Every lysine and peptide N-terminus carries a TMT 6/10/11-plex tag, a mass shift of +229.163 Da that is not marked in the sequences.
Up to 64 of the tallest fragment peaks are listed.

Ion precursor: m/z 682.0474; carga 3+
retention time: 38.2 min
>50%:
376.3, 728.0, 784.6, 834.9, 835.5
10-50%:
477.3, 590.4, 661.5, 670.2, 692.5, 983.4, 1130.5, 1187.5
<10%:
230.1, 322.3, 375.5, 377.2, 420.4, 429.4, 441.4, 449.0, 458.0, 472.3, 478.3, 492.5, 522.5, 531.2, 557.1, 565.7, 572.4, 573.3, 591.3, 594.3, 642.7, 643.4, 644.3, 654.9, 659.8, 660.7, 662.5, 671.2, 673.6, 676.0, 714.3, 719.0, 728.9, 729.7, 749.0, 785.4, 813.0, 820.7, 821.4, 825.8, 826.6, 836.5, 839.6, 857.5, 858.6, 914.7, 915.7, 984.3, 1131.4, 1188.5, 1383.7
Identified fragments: y1+ = 376.3, y2+ = 477.3, y3+ = 590.4, y4+ = 661.5, y6+ = 857.5, y6++ = 429.4, y7+ = 914.7, y7++ = 458.0, y8++ = 531.2, y10++ = 670.2, b6+ = 983.4, b6++ = 492.5, b7+ = 1130.5, b7++ = 565.7, b8+ = 1187.5, b8++ = 594.3, b9++ = 642.7, b10+ = 1383.7, b10++ = 692.5, b11++ = 728.0, b12++ = 784.6, b13++ = 834.9, y3-H2O+ = 572.4, y4-H2O+ = 643.4, y6-H2O+ = 839.6, y7-H2O++ = 449.0, prec-H2O+++ = 676.0, y1+ 13C = 377.2, y2+ 13C = 478.3, y3+ 13C = 591.3, y4-H2O+ 13C = 644.3, y4+ 13C = 662.5, y6+ 13C = 858.6, y7+ 13C = 915.7, b6+ 13C = 984.3, b7+ 13C = 1131.4, b8+ 13C = 1188.5
Peptide: VM(ox)ETNYFGPVALTK
Certainty: 99%
Alternative assignments: none
Elemental formula: C88[13C]8H152N18[15N]2O26S; Error: +4.3 ppm; Backbone bonds with an ion: 9 of 13; Source protein: Dehydrogenase/reductase SDR family member 7B (DHRS7B, Q6IAN0); Position in protein: 162-175; Order taken from the database: V1-T4, N5-Y6

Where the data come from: The sample is from Homo sapiens. Proteolytic enzyme: trypsin. For these measurements the instrument was Orbitrap Fusion Lumos and fragmentation was done by CID. Fragment m/z values are accurate only to about 0.5.